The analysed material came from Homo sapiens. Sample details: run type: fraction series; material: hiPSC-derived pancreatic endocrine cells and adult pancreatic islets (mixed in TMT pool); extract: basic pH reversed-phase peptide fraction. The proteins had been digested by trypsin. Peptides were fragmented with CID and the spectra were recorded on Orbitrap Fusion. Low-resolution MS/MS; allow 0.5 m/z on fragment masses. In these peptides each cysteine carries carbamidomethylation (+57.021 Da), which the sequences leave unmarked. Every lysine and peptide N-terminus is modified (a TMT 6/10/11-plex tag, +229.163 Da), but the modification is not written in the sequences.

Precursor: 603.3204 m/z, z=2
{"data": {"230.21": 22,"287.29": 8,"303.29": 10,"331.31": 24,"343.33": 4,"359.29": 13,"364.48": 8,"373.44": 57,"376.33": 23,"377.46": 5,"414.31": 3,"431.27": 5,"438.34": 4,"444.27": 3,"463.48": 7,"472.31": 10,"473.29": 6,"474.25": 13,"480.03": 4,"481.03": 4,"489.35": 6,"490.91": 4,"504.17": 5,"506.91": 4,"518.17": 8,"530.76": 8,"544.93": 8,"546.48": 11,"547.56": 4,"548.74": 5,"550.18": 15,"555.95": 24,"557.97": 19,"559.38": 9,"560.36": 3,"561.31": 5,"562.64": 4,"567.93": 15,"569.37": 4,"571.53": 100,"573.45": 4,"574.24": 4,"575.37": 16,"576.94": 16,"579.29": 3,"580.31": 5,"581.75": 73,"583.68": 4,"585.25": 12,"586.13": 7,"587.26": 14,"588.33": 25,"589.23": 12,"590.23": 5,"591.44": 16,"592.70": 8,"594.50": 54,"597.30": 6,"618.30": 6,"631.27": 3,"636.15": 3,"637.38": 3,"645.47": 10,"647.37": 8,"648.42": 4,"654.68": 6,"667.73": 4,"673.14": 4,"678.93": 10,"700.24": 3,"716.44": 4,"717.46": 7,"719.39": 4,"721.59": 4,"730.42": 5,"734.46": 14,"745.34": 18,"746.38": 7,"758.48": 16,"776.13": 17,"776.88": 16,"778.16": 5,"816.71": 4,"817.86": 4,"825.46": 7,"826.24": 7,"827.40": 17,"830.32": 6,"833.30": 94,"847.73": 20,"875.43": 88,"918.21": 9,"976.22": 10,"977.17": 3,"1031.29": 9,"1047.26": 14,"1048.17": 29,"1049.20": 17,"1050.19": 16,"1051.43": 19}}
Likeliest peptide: TPCGLCLR
Conf.: almost certain
Competing matches: n/a
Precursor mass error: +0.3 ppm
Matched intensity: 19%
Bonds covered: 4 of 7
Protein match: Histone-lysine N-methyltransferase SETDB1 (SETDB1, Q15047)
Explained peaks:
561.31: y4+
618.30: y5+
875.43: y7+
331.31: b1+
588.33: b3+
645.47: b4+
758.48: b5+
431.27: y3-NH3+
303.29: a1+
594.50: p-H2O++
589.23: b3+ isotope